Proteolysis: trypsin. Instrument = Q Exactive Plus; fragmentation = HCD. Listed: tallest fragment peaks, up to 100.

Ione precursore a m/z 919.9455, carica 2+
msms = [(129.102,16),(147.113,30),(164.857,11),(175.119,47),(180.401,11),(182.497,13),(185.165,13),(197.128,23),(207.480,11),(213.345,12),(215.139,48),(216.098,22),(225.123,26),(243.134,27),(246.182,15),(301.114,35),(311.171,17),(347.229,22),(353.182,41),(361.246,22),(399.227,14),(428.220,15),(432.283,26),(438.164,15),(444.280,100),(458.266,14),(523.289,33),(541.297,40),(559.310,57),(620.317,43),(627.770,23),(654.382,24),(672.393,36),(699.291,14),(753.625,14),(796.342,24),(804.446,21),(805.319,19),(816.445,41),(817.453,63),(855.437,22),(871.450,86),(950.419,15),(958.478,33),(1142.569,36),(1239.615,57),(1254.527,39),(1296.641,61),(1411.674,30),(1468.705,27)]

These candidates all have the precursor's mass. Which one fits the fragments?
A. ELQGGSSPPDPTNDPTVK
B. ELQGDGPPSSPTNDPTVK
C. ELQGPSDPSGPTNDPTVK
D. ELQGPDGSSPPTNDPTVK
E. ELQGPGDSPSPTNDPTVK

Final answer: B, ELQGDGPPSSPTNDPTVK.

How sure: 0.99
Identified fragments:
- 129.102: y1-H2O
- 147.113: y1
- 215.139: a2
- 216.098: int. TN
- 225.123: b2-H2O
- 243.134: b2
- 246.182: y2
- 301.114: int. QGD
- 347.229: y3
- 353.182: b3-H2O
- 428.220: b4
- 444.280: y4
- 541.297: y5-H2O
- 559.310: y5
- 620.317: y12(2+)
- 871.450: y8
- 950.419: b10-H2O
- 958.478: y9
- 1142.569: y11
- 1239.615: y12
- 1296.641: y13
- 1411.674: y14
- 1468.705: y15